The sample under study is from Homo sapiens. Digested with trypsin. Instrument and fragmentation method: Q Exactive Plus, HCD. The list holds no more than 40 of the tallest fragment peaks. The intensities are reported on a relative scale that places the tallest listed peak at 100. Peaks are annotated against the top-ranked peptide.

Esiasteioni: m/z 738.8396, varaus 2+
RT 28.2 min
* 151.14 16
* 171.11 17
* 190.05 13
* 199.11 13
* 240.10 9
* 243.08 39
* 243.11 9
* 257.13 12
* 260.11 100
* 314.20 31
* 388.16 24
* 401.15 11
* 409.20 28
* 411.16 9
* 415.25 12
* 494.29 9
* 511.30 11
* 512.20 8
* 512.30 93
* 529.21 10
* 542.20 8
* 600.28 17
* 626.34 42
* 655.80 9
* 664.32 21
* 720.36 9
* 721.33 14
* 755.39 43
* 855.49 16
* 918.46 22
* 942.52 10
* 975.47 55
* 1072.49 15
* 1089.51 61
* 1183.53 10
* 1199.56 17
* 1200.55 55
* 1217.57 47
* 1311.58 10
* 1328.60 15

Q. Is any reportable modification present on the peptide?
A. Yes: a SILAC label on K12.

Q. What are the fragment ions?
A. y1 (151.14), y2 (314.20), y3 (415.25), y4 (512.30), y5 (626.34), y6 (755.39), y7 (918.46), y8 (975.47), y9 (1089.51), y10 (1217.57), b2 (260.11), b3 (388.16), y4-H2O (494.29), y9-NH3 (1072.49), y10-H2O (1199.56), y10-NH3 (1200.55), y10-H2O^2 (600.28), y11-NH3 (1328.60), y11-H2O^2 (664.32), b2-NH3 (243.08), b5-NH3 (542.20), internal-PT-CO (171.11), internal-PT (199.11), internal-QN (243.11), internal-QQ (257.13)

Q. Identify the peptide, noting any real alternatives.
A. MQQNGYENPTYK(+4.03)
Match confidence: near certain

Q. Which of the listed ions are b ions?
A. b2 and b3.

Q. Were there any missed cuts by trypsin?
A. There are none.

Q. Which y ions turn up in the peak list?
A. y1, y2, y3, y4, y5, y6, y7, y8, y9 and y10.

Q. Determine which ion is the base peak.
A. The signal at m/z 260.11 corresponds to b2, namely the first 2 residues (MQ), charge 1+.